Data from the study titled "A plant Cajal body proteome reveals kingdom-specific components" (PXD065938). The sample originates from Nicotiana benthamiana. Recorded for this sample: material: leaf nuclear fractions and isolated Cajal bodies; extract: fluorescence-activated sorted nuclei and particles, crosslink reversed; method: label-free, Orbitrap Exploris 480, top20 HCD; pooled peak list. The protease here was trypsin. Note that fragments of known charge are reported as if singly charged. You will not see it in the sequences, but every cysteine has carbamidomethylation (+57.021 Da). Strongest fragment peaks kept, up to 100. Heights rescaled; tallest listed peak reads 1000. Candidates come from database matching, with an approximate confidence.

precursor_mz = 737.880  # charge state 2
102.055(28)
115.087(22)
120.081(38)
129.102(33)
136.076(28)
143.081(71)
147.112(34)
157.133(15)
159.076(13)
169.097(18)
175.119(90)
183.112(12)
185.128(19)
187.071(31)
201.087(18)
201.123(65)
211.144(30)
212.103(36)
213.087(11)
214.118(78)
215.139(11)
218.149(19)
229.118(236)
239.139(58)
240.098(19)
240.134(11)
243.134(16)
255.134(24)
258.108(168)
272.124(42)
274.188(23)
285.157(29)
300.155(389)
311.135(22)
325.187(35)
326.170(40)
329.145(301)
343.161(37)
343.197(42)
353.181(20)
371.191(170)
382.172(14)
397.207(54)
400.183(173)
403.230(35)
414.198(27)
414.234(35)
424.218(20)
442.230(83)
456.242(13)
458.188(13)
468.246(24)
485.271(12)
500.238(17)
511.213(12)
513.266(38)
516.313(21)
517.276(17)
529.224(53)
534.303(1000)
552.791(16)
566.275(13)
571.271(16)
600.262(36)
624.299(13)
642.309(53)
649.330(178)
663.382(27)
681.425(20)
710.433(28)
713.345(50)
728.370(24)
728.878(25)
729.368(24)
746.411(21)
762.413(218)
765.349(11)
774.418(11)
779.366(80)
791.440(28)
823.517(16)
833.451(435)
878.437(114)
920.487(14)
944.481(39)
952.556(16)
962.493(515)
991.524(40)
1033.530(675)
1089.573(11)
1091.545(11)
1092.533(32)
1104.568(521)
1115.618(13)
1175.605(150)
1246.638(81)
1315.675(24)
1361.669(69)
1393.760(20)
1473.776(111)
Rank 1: IDAAAAEALDPYVR
P(correct): 99%
PTMs: none | Molecular formula: C65H103N17O22 | Matched intensity: 80% | Bonds covered: 12 of 13 | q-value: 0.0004 | Observed mass: 1473.745 Da | Residues the ladder does not order: P11-Y12
Fragment ions:
immonium E	102.055
internal-AA-CO	115.087
immonium Y	136.076
internal-AA	143.081
internal-AL-CO	157.133
internal-DA-CO	159.076
y1	175.119
internal-AL	185.128
internal-DA	187.071
internal-AE	201.087
a2	201.123
internal-DP	213.087
internal-AAA	214.118
b2	229.118
internal-DAA	258.108
internal-AAE	272.124
y2	274.188
internal-AAAA	285.157
b3	300.155
internal-LDP	326.170
internal-DAAA	329.145
internal-AAAE	343.161
a4	343.197
b4-H2O	353.181
b4	371.191
internal-ALDP	397.207
a5	414.234
b5-H2O	424.218
b5	442.230
a6	485.271
b6	513.266
y4	534.303
y10++	552.791
b7-H2O	624.299
b7	642.309
y5	649.330
b8	713.345
p-H2O++	728.878
p-NH3++	729.368
y6	762.413
y7	833.451
y8-H2O	944.481
y8	962.493
y9	1033.530
y10	1104.568
y11	1175.605
y12	1246.638
y13	1361.669